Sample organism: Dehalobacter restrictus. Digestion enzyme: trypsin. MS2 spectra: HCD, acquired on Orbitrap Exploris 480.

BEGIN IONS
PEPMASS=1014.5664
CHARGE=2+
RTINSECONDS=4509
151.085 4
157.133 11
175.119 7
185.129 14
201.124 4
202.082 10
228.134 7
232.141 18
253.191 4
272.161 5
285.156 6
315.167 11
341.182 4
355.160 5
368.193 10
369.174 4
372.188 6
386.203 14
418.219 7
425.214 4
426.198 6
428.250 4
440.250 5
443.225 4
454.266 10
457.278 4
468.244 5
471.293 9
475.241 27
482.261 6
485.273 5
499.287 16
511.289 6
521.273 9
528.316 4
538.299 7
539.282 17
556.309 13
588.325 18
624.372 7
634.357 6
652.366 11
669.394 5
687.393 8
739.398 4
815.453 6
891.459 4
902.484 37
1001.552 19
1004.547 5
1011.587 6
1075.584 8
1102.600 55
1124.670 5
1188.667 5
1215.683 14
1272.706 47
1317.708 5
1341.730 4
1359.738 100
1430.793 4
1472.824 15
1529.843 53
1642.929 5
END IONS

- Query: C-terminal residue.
  It is arginine (R).

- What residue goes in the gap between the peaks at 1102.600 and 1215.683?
  The distance between the peaks is 113.083, which fits the residue mass of leucine or isoleucine (L/I), 113.084.

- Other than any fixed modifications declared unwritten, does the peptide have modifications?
  No, there is none to report.

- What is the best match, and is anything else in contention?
  ALSNLGISGITVSQVLGWGR - 99%

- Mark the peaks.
  m/z 1359.738: y13
m/z 1102.600: y10
m/z 1529.843: y15
m/z 1272.706: y12
m/z 902.484: y8
m/z 475.241: y4
m/z 1001.552: y9
m/z 588.325: y5
m/z 232.141: y2
m/z 539.282: b6-NH3
m/z 499.287: b5
m/z 1472.824: y14
m/z 386.203: b4
m/z 1215.683: y11
m/z 185.129: b2
m/z 556.309: b6
m/z 157.133: a2
m/z 315.167: int. LSN
m/z 652.366: b7-NH3
m/z 368.193: b4-H2O
m/z 202.082: int. SN
m/z 471.293: a5
m/z 687.393: y6
m/z 175.119: y1
m/z 538.299: b6-H2O
m/z 228.134: int. NL
m/z 418.219: y3
m/z 372.188: int. SNLG
m/z 482.261: b5-NH3
m/z 815.453: y7
m/z 285.156: int. NLG
m/z 272.161: b3
m/z 1642.929: y16
m/z 669.394: b7
m/z 369.174: b4-NH3
m/z 201.124: int. LS
m/z 1341.730: b14
m/z 428.250: int. LSNL
m/z 528.316: a6
m/z 739.398: b8-NH3

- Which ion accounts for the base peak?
  The peak at m/z 1359.738 belongs to y13, i.e. the last 13 residues (SGITVSQVLGWGR), charge 1+.

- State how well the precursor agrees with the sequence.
  The mass error is +0.9 ppm, as the calculated m/z is 1014.5655.